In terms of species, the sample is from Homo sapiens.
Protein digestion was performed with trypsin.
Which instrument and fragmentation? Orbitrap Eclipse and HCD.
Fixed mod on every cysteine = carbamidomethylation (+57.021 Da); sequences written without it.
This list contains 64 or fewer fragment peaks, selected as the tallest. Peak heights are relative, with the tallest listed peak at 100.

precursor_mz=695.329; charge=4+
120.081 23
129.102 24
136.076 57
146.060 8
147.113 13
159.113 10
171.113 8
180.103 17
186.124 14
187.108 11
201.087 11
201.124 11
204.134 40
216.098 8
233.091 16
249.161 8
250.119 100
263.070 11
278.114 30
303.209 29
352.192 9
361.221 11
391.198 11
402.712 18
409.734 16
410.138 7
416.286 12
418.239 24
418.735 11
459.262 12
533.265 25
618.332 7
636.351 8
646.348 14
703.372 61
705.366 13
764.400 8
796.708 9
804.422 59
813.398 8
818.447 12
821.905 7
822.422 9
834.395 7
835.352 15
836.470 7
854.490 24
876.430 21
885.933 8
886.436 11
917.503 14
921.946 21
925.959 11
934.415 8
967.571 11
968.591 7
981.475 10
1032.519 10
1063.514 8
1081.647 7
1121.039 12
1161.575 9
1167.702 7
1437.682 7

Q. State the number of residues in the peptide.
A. 23 amino acid residues.

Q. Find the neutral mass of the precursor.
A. 2777.287 Da = 4 × (m/z − 1.00728).

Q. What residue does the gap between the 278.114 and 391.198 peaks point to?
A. Spacing 113.084 -> leucine or isoleucine (L/I), residue mass 113.084.

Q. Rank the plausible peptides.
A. {"NYIM(+15.99)DFQVGKEFEEDLTGIDDRK": 0.99}

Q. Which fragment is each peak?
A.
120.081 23 Imm-F
129.102 24 y1-H2O+
136.076 57 Imm-Y
146.060 8 none
147.113 13 y1+
159.113 10 none
171.113 8 int GI
180.103 17 none
186.124 14 int GK
187.108 11 none
201.087 11 none
201.124 11 none
204.134 40 none
216.098 8 none
233.091 16 none
249.161 8 none
250.119 100 a2+
263.070 11 int M(+15.99)D
278.114 30 b2+
303.209 29 y2+
352.192 9 y6++
361.221 11 none
391.198 11 b3+
402.712 18 y7++
409.734 16 none
410.138 7 int M(+15.99)DF
416.286 12 none
418.239 24 y3+
418.735 11 none
459.262 12 y8++
533.265 25 y4+
618.332 7 none
636.351 8 none
646.348 14 y5+
703.372 61 y6+
705.366 13 none
764.400 8 none
796.708 9 y20+++
804.422 59 y7+
813.398 8 none
818.447 12 none
821.905 7 none
822.422 9 none
834.395 7 y21+++
835.352 15 none
836.470 7 none
854.490 24 none
876.430 21 y15++
885.933 8 none
886.436 11 none
917.503 14 y8+
921.946 21 none
925.959 11 y16++
934.415 8 none
967.571 11 none
968.591 7 none
981.475 10 y17-NH3++
1032.519 10 y9+
1063.514 8 y18++
1081.647 7 none
1121.039 12 y19++
1161.575 9 y10+
1167.702 7 none
1437.682 7 y12+

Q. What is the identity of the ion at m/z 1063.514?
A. Peak m/z 1063.514 -> y18++: the last 18 residues (FQVGKEFEEDLTGIDDRK), charge 2+.